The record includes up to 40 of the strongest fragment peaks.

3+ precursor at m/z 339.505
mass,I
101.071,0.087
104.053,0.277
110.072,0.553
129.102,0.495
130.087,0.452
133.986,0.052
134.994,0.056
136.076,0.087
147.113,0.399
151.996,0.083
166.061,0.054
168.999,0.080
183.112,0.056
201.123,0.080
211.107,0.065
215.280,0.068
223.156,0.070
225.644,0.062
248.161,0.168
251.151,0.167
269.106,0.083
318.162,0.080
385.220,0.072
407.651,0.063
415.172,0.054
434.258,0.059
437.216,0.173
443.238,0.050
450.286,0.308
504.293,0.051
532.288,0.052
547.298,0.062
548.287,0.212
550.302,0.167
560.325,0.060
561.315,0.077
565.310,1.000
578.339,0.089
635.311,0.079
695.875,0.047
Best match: MHIHSYTK
Confidence: 98%
Formula: C45H69N13O12S; Bond coverage: 5 of 7; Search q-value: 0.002; Observed mass: 1015.493 Da; Order taken from the database: H4-Y6
Interpreted peaks: immonium M = 104.053 | immonium H = 110.072 | y1-H2O = 129.102 | y1-NH3 = 130.087 | immonium Y = 136.076 | y1 = 147.113 | y2 = 248.161 | b2 = 269.106 | y5²⁺ = 318.162 | y7²⁺ = 443.238 | y5 = 635.311

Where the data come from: The sample material stems from Mus musculus. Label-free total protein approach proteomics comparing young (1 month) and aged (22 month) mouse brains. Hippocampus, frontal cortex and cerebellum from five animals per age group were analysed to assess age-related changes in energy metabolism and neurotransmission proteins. Experimental condition: strain: C57BL/10J; extract: SDS lysate, MED FASP LysC and trypsin digest. Proteins were cut into peptides with trypsin. The spectra come from Q Exactive HF, and fragmentation was by HCD.